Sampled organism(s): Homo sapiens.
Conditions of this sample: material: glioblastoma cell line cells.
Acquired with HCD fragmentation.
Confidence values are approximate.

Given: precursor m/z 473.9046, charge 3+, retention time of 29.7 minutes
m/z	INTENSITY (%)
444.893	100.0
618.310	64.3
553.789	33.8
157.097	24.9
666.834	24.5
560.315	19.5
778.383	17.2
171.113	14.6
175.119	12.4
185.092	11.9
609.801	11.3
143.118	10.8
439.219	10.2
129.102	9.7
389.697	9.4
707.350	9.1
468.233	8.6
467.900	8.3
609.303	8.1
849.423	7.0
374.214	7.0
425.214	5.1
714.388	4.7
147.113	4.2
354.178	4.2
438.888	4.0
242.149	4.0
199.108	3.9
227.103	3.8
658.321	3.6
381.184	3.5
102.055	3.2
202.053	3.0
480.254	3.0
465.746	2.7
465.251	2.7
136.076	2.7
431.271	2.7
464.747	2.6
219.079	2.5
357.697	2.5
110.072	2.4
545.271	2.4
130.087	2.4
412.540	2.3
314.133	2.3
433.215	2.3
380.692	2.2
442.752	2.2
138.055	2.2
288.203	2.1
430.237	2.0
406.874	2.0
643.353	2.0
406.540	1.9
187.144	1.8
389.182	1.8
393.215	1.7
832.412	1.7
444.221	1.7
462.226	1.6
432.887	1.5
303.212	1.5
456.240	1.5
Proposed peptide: SPEFRENEQKR, probability 99%
Monoisotopic mass: 1418.6902 Da
Precursor error: +1.2 ppm
Intensity explained: 67%
Bonds covered: 8 of 10
From protein: Beta-catenin-like protein 1 (CTNNBL1, Q8WYA6)
Protein positions: 545-555
Organism: Homo sapiens
What each peak is: 102.055 [imm E] | 157.097 [a2] | 175.119 [y1] | 185.092 [b2] | 199.108 [internal PE-CO] | 227.103 [internal PE] | 303.212 [y2] | 314.133 [b3] | 412.540 [y9+++] | 431.271 [y3] | 433.215 [internal EFR] | 444.893 [y10+++] | 467.900 [precursor-H2O+++] | 468.233 [precursor-NH3+++] | 480.254 [y7++] | 545.271 [y8-NH3++] | 553.789 [y8++] | 560.315 [y4] | 609.303 [y9-H2O++] | 609.801 [y9-NH3++] | 618.310 [y9++] | 658.321 [y10-NH3++] | 666.834 [y10++]